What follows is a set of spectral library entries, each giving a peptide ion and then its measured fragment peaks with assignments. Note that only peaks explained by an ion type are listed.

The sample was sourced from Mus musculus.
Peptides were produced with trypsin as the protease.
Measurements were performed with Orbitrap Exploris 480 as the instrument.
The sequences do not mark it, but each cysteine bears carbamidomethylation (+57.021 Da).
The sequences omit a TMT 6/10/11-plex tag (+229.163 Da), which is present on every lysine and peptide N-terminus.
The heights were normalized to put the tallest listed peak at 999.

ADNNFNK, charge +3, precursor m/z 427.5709
* mz = 120.081, y = 999, ann = immonium F
* mz = 230.170, y = 507, ann = intact tag
* mz = 273.213, y = 67, ann = a1
* mz = 301.207, y = 233, ann = b1
* mz = 376.276, y = 327, ann = y1
* mz = 416.234, y = 462, ann = b2
* mz = 473.292, y = 157, ann = y2-17
* mz = 490.318, y = 493, ann = y2
* mz = 502.282, y = 105, ann = a3
* mz = 512.268, y = 37, ann = b3-18
* mz = 513.256, y = 21, ann = b3-17
* mz = 530.277, y = 431, ann = b3
* mz = 616.325, y = 243, ann = a4
* mz = 627.294, y = 85, ann = b4-17
* mz = 637.385, y = 55, ann = y3
* mz = 644.320, y = 444, ann = b4
Match probability: 0.99